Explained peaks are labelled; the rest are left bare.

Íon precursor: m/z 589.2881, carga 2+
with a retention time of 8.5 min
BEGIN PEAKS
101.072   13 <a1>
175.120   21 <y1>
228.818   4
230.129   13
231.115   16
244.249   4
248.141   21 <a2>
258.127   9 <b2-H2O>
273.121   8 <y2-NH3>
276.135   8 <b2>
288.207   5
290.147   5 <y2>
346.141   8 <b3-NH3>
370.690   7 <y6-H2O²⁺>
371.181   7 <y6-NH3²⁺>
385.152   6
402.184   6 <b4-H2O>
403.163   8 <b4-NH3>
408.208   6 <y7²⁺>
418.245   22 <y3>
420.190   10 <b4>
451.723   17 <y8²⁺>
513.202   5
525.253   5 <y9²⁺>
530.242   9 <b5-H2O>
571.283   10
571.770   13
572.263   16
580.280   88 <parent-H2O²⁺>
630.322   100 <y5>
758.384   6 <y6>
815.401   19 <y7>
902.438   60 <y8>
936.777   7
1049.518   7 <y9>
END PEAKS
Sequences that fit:
1. QFSGQPDKDR (99%)
Modifications: none; Molecular formula: C49H76N16O18; Error: +7.9 ppm; Intensity explained: 82%; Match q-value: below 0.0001; Residues whose order the peaks leave open: P6-D7

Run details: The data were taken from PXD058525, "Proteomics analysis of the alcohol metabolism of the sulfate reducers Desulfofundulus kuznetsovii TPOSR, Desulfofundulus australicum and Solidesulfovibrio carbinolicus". Sample details: material: cells; genotype: wild type; treatment: electron donor: methanol; dose: 20 mM; medium: sulfate basal medium with cobalt and vitamin B12; time: mid-exponential phase. Proteins were digested with trypsin. The instrument in this experiment was Orbitrap Exploris 480; ions were fragmented by HCD.